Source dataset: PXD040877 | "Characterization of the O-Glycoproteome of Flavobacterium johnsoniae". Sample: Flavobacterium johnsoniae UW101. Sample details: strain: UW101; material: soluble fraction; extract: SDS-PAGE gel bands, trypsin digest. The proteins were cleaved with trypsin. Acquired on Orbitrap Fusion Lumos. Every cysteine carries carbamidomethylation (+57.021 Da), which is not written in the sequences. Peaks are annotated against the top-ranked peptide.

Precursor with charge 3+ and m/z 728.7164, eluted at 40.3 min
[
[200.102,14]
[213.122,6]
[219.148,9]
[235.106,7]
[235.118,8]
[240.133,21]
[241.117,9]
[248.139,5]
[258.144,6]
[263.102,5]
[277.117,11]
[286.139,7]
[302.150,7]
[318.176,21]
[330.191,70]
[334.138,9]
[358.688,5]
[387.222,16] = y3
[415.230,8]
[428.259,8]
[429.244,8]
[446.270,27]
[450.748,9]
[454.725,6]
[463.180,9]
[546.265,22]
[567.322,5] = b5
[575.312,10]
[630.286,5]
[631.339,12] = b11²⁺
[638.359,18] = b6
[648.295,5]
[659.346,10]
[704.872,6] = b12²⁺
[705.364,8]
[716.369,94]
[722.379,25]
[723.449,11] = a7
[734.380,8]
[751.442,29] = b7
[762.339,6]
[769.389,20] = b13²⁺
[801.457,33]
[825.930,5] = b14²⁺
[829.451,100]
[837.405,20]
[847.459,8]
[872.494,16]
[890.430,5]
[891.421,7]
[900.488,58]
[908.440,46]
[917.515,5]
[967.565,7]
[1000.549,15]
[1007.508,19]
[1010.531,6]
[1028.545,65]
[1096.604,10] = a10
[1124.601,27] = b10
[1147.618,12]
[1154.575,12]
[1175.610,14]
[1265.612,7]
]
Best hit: RPEALALPFEHFELFPE[+14.0157]K - very low
Precursor neutral mass: 2183.127 Da